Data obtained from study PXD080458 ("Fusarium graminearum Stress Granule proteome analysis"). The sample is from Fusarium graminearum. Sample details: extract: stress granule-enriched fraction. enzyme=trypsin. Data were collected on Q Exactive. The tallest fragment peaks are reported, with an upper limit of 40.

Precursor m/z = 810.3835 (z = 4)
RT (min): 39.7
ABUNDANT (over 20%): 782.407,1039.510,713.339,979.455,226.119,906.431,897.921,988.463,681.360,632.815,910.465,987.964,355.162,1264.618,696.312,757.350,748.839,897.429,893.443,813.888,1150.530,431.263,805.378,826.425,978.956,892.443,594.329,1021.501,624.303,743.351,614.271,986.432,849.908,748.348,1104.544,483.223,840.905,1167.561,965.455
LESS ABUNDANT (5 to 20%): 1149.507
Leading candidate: QGHGSFVITSSMSGHIANYPQEQTSYNVAK (confidence 0.90)
Modified residues: none
Formula: C140H212N40O47S
Calculated mass: 3237.5149 Da
Intensity explained: 88%
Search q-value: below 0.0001
Organism: Gibberella zeae
Residues the ladder does not order: Q1-F6, T9-H15, A17-N18, N27-K30
Ions assigned:
226.119 → int(PQ)
355.162 → int(PQE)
431.263 → y4
483.223 → int(PQEQ)
594.329 → y5
614.271 → b6
624.303 → y11-NH3^2
632.815 → y11^2
681.360 → y6
696.312 → b7-NH3
713.339 → b7
748.348 → b15-H2O^2
748.839 → b15-NH3^2
757.350 → b15^2
782.407 → y7
805.378 → b16-NH3^2
813.888 → b16^2
826.425 → b8
840.905 → b17-NH3^2
893.443 → y8-NH3
897.429 → b18-H2O^2
897.921 → b18-NH3^2
906.431 → b18^2
910.465 → y8
978.956 → b19-H2O^2
979.455 → b19-NH3^2
987.964 → b19^2
988.463 → b19^2 iso1
1021.501 → y9-H2O
1039.510 → y9
1167.561 → y10
1264.618 → y11